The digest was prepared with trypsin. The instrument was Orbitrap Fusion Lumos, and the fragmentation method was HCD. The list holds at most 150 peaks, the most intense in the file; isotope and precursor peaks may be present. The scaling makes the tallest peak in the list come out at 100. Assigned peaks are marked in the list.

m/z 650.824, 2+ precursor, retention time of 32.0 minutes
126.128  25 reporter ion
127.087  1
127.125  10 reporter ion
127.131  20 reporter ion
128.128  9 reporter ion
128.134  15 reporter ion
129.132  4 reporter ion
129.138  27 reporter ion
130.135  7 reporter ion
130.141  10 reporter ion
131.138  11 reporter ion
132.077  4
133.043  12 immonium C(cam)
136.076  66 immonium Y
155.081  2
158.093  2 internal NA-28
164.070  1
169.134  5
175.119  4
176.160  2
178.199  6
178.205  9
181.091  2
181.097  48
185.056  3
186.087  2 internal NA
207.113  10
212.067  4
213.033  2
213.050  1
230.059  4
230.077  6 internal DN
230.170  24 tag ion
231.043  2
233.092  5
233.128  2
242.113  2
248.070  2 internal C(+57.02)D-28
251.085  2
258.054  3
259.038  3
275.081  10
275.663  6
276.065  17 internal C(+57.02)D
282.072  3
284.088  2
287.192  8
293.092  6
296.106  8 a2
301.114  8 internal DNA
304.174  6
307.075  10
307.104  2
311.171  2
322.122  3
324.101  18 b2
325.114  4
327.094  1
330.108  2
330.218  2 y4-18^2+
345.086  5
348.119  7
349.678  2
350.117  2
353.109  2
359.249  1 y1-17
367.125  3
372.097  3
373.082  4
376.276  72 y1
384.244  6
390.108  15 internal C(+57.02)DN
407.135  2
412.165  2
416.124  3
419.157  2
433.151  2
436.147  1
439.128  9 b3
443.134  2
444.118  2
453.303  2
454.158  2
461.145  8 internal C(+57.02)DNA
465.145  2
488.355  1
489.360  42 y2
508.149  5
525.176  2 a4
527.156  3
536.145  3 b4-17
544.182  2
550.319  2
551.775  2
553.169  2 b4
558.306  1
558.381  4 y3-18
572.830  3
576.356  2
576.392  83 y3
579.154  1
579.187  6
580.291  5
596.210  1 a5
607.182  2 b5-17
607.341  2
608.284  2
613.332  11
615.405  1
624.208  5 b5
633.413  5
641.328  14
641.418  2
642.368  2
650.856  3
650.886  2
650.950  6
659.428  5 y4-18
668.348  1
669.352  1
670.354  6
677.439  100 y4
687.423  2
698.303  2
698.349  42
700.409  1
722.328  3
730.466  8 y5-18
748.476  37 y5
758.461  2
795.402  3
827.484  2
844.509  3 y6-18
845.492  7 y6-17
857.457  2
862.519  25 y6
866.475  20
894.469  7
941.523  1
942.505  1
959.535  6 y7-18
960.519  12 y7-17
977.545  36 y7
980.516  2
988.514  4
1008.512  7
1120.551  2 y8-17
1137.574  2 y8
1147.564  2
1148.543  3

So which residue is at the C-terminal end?
K, that is, lysine.

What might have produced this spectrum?
YC(+57.02)DNATSLK(+229.16) - very high

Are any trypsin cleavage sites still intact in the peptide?
There are none.

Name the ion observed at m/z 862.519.
At m/z 862.519: y6, corresponding to the last 6 residues (NATSLK), charge 1+.

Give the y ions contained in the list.
y1, y2, y3, y4, y5, y6, y7 and y8.